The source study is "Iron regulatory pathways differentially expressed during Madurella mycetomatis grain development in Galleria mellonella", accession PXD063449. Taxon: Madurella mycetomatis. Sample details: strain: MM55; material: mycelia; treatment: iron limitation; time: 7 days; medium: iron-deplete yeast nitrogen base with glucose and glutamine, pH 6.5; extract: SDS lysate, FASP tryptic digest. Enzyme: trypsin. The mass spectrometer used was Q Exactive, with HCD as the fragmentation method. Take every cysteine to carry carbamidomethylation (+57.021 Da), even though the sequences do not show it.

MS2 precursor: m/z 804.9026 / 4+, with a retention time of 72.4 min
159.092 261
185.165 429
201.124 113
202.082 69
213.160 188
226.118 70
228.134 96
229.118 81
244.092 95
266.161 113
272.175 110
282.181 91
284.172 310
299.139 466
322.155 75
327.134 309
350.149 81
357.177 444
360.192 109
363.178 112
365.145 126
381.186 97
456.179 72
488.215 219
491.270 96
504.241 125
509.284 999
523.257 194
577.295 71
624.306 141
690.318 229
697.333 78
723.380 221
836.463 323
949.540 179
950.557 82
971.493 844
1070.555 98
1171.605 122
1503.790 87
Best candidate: VLNSYWINEDSTYKYYEVILVDPQHK
Assignment confidence: strong, 90%
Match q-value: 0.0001
From protein: Ribosomal protein L15 (MMYC01_209654, A0A175VSV2)
Protein positions: 115-140
Organism: Madurella mycetomatis
Neutral mass: 3215.581 Da
Peak identities:
159.092 261 immonium W
185.165 429 a2
201.124 113 none
202.082 69 none
213.160 188 b2
226.118 70 none
228.134 96 none
229.118 81 none
244.092 95 none
266.161 113 y2-H2O
272.175 110 none
282.181 91 none
284.172 310 y2
299.139 466 none
322.155 75 none
327.134 309 none
350.149 81 none
357.177 444 internal INE
360.192 109 none
363.178 112 internal PQH
365.145 126 internal NSY
381.186 97 none
456.179 72 internal YYE
488.215 219 none
491.270 96 y4-H2O
504.241 125 none
509.284 999 y4
523.257 194 none
577.295 71 b5
624.306 141 y5
690.318 229 none
697.333 78 none
723.380 221 y6
836.463 323 y7
949.540 179 y8
950.557 82 none
971.493 844 none
1070.555 98 none
1171.605 122 none
1503.790 87 y12